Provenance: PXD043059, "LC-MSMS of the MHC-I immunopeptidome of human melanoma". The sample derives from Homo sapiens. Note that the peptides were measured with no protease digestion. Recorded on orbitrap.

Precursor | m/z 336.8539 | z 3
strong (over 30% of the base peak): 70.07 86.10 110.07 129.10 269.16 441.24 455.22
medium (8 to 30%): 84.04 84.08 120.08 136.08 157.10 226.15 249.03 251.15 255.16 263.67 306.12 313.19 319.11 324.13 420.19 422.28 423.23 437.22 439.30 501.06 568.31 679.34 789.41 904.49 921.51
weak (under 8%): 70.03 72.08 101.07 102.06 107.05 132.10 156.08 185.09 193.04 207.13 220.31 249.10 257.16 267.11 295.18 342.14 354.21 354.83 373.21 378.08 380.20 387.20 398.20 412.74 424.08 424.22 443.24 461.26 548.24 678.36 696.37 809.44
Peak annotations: 70.07: Imm-P; 84.04: Imm-E-H2O; 84.08: Imm-K-NH3; 86.10: Imm-L/I; 101.07: Imm-Q; 102.06: Imm-E; 110.07: Imm-H; 132.10: y1; 157.10: b3++; 185.09: b2; 226.15: internal PK; 249.10: internal EH-H2O; 251.15: y2-H2O; 257.16: internal KQ; 267.11: internal EH; 269.16: y2; 295.18: b3-H2O; 306.12: internal GEH-H2O; 313.19: b3; 324.13: internal GEH; 354.21: internal PKQ; 380.20: y3-H2O; 398.20: y3; 412.74: y7++; 423.23: b4-H2O; 424.22: b4-NH3; 437.22: y4-H2O; 441.24: b4; 455.22: y4; 461.26: y8++; 568.31: y5; 678.36: y6-H2O; 679.34: y6-NH3; 696.37: y6; 904.49: y8-NH3; 921.51: y8
Best hit: SPKQIGEHL - 0.99
Molecular formula: C44H73N13O14; Precursor mass error: -0.1 ppm; Backbone bonds with an ion: 8 of 8; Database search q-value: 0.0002; Source protein: Mitochondrial outer membrane protein SLC25A46 (SLC25A46, Q96AG3); Location: 195-203; Taxon: Homo sapiens; Order not fixed by the main ion series: none